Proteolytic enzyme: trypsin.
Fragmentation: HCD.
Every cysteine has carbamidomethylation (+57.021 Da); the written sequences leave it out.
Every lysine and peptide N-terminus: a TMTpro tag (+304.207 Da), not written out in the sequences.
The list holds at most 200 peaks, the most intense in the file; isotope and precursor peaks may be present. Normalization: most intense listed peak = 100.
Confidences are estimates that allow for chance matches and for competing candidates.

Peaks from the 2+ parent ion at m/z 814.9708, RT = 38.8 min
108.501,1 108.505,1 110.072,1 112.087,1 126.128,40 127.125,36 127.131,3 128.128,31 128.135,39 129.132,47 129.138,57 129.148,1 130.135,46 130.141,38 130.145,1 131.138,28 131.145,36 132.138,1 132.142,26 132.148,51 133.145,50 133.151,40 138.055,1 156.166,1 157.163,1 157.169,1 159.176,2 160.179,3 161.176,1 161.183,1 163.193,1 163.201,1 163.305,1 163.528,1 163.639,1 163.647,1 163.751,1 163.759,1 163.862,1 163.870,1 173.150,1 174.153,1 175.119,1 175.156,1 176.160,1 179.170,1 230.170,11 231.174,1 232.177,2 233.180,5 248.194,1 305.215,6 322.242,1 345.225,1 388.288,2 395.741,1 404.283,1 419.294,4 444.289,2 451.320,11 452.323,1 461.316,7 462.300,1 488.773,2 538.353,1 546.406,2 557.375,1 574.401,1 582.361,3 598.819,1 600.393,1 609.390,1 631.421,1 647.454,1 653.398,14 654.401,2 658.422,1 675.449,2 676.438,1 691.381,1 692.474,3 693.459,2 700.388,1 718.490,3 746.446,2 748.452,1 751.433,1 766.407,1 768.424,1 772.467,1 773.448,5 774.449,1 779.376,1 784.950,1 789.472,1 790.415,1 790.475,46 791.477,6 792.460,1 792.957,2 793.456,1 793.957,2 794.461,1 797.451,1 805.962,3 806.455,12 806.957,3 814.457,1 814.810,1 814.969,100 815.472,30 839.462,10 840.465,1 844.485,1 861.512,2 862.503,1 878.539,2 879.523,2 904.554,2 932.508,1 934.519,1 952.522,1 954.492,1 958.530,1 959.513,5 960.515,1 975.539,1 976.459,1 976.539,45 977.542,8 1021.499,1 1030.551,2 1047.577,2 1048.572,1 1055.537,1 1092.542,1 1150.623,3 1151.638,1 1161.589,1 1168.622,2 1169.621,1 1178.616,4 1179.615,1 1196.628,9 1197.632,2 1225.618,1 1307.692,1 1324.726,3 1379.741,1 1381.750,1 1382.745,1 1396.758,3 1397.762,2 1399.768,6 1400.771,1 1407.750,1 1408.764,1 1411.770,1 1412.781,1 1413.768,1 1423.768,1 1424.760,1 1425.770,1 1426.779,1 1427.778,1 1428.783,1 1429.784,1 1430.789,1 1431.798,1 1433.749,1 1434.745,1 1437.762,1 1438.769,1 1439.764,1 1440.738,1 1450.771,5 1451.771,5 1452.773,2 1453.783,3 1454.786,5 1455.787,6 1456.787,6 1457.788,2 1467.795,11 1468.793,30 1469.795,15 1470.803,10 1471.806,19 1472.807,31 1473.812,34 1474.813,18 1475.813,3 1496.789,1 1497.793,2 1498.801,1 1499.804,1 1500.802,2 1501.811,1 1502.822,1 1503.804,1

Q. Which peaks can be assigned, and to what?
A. imm(R-17) 112.087, reporter 126.128, reporter 127.125, reporter 127.131, reporter 128.128, reporter 128.135, reporter 129.132, reporter 129.138, reporter 130.135, reporter 130.141, reporter 130.145, reporter 131.138, reporter 131.145, reporter 132.138, reporter 132.142, reporter 132.148, reporter 133.145, reporter 133.151, cleaved tag 305.215, b4^2 395.741, y1 451.320, y1 iso1 452.323, b1 461.316, b6^2 488.773, a2 546.406, b2-17 557.375, b2 574.401, y2 582.361, a3 647.454, y3 653.398, y3 iso1 654.401, b3-17 658.422, b3 675.449, y4 768.424, b4-18 772.467, b4-17 773.448, b4-17 iso1 774.449, b4 790.475, b4 iso1 791.477, precursor-18^2 805.962, precursor-17^2 806.455, precursor-17^2 iso1 806.957, precursor^2 814.969, precursor^2 iso1 815.472, y5 839.462, y5 iso1 840.465, b5-17 844.485, b5 861.512, y6 954.492, b6-18 958.530, b6-17 959.513, b6-17 iso1 960.515, b6 976.539, b6 iso1 977.542, b7-17 1030.551, b7 1047.577, b7 iso1 1048.572, y7 1055.537, a8 1150.623, b8-17 1161.589, y8 1168.622, y8 iso1 1169.621, b8 1178.616, b8 iso1 1179.615

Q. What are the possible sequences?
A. RLTDADAMK
Confidence: 99%

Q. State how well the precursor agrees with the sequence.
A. The calculated m/z is 814.9679, so the error is +3.5 ppm.

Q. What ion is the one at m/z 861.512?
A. m/z 861.512: b5, the first 5 residues (RLTDA), charge 1+.